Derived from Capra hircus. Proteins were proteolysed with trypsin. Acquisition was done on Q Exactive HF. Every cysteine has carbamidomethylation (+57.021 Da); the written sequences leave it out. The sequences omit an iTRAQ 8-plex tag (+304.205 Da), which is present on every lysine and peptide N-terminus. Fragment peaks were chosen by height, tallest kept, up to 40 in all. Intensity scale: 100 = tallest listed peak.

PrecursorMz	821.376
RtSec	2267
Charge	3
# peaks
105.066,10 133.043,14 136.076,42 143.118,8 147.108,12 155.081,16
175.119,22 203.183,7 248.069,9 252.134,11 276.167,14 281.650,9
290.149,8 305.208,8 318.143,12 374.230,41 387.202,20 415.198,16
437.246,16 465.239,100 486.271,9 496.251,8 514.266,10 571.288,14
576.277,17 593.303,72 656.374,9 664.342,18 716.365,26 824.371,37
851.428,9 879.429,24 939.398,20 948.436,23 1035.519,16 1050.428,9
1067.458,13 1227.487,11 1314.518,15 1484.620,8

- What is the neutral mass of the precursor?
  2461.106 Da, i.e. (m/z − 1.00728) × 3.

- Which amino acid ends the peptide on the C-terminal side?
  Arginine, R.

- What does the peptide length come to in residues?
  It has 19 residues.

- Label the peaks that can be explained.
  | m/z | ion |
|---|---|
| 133.043 | immonium C(cam) |
| 136.076 | immonium Y |
| 155.081 | int(PG) |
| 175.119 | y1 |
| 248.069 | int(SC) |
| 252.134 | int(PPG) |
| 276.167 | y2 |
| 318.143 | int(PGY) |
| 415.198 | int(PPGY) |
| 437.246 | a1 |
| 465.239 | b1 |
| 496.251 | y4 |
| 514.266 | int(PPGYV) |
| 571.288 | int(PPGYVG) |
| 576.277 | y5-NH3 |
| 593.303 | y5 |
| 664.342 | y6 |
| 716.365 | b4 |
| 824.371 | y7 |
| 879.429 | b5 |
| 939.398 | y8 |
| 1035.519 | b7 |
| 1050.428 | y9-NH3 |
| 1067.458 | y9 |
| 1227.487 | y10 |
| 1314.518 | y11 |
| 1484.620 | y13 |

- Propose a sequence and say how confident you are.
  - CPPGYVGLSCQDCAPGYTR (confidence 99%)

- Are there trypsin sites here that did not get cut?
  None present.